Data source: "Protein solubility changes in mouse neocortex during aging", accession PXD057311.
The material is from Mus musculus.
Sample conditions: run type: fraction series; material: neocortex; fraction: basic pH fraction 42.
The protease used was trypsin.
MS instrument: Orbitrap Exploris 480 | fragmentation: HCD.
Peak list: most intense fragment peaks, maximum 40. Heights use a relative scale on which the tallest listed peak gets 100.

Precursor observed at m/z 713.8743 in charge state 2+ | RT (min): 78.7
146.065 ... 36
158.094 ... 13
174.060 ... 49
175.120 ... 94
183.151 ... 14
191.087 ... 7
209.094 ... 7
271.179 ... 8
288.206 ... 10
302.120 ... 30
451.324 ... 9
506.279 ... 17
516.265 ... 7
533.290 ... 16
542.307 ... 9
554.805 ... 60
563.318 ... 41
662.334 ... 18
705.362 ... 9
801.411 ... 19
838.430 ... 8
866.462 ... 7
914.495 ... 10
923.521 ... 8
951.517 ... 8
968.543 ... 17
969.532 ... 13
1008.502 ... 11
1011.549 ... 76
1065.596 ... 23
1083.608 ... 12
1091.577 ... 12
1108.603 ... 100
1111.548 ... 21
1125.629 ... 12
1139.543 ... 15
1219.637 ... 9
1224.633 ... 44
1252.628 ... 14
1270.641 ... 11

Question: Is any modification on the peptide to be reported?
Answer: Yes, as follows: acetylation on the N-terminus.

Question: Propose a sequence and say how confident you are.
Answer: (+42.01)-MQPPIRENMLR
Assignment confidence: near certain, 99%

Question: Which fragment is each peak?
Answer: 175.120 [y1 +R] | 288.206 [y2 +L] | 533.290 [y4 +NM] | 662.334 [y5 +E] | 1125.629 [y9] | 563.318 [y9++] | 174.060 [b1 +(+42.01)-M] | 302.120 [b2 +Q] | 1008.502 [b8] | 1139.543 [b9 +M] | 1252.628 [b10 +L] | 158.094 [y1-NH3] | 271.179 [y2-NH3] | 516.265 [y4-NH3] | 801.411 [y6-NH3] | 914.495 [y7-NH3] | 1011.549 [y8-NH3] | 506.279 [y8-NH3++] | 1108.603 [y9-NH3] | 554.805 [y9-NH3++] | 146.065 [a1] | 1111.548 [a9] | 1224.633 [a10] | 705.362 [prec-NH3++]

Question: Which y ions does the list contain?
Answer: y1, y2, y4, y5 and y9.

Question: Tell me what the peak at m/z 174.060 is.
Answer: It is b1 at m/z 174.060: the first residue (M), charge 1+.

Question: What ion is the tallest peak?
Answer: What appears at m/z 1108.603 is y9-NH3, namely the last 9 residues (PPIRENMLR), charge 1+ after loss of ammonia.

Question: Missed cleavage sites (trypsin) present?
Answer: Uncut after R6; total 1.